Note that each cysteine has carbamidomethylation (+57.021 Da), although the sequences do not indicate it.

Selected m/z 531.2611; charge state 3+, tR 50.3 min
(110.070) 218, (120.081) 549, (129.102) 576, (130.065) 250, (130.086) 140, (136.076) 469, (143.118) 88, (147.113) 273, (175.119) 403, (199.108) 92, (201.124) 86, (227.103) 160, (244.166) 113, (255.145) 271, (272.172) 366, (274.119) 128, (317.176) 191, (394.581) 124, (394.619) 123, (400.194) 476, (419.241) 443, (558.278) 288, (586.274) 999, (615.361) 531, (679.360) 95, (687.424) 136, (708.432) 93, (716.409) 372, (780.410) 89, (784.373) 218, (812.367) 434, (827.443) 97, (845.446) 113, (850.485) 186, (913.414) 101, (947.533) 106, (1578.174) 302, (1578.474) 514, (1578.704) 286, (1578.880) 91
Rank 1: AGRDWPETM[Oxidation]LFPR
Estimated probability: 0.99
Alternatives: none found
Modifications: oxidation on M9; Calculated mass: 1590.7613 Da; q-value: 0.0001; Organism: Schistosoma mansoni; Precursor neutral mass: 1590.761 Da; Stretches of unproven order: A1-D4, P6-E7, M9-L10
Marked peaks: {"175.119": "y1", "272.172": "y2", "419.241": "y3", "679.360": "y5", "780.410": "y6", "400.194": "b4", "586.274": "b5", "812.367": "b7", "913.414": "b8", "255.145": "y2-NH3", "615.361": "y5-CH4SO", "716.409": "y6-CH4SO", "845.446": "y7-CH4SO", "558.278": "a5", "784.373": "a7", "120.081": "immonium F"}

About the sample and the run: Sample origin: Schistosoma mansoni. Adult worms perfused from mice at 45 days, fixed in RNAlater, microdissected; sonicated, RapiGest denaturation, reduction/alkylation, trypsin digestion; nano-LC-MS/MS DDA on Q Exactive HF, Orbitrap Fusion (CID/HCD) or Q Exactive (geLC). Sample conditions: material: esophageal fragment; time: adult, 45 days after mouse infection. Protease used: trypsin.